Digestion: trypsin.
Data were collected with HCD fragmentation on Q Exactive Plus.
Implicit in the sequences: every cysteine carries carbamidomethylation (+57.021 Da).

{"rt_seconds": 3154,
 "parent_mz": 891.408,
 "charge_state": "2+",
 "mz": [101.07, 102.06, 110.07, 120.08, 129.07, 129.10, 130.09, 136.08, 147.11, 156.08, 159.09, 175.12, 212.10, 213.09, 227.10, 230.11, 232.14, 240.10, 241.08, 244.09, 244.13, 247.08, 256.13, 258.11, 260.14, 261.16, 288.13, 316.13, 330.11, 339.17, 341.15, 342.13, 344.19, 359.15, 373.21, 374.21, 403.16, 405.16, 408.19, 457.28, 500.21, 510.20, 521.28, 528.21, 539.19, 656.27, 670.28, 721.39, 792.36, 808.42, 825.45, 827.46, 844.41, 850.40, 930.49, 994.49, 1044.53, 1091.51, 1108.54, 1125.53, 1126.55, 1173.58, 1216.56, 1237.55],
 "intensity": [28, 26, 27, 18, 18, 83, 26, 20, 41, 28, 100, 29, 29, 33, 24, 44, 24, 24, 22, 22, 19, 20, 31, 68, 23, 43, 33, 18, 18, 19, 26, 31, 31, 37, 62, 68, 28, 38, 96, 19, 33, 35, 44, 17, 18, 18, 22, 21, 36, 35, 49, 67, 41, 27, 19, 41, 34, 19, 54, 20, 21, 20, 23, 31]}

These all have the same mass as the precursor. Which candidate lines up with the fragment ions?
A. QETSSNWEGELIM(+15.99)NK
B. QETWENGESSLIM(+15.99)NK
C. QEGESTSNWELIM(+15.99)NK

B fits best.

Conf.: very high, 99%
Peak identities: [(101.07, "a1"), (102.06, "imm. E"), (129.10, "y1-H2O"), (130.09, "y1-NH3"), (147.11, "y1"), (159.09, "imm. W"), (230.11, "a2"), (240.10, "b2-H2O"), (241.08, "b2-NH3"), (244.09, "int(EN)"), (244.13, "y2-NH3"), (258.11, "b2"), (260.14, "int(TW-CO)"), (261.16, "y2"), (288.13, "int(TW)"), (316.13, "int(WE)"), (341.15, "b3-H2O"), (342.13, "b3-NH3"), (344.19, "y3-CH4SO"), (359.15, "b3"), (374.21, "int(LIM(+15.99))"), (408.19, "y3"), (457.28, "y4-CH4SO"), (521.28, "y4"), (528.21, "b4-NH3"), (656.27, "b5-H2O"), (721.39, "y6"), (808.42, "y7"), (930.49, "y9-CH4SO"), (994.49, "y9"), (1044.53, "y10-CH4SO"), (1091.51, "y10-NH3"), (1108.54, "y10"), (1173.58, "y11-CH4SO"), (1237.55, "y11")]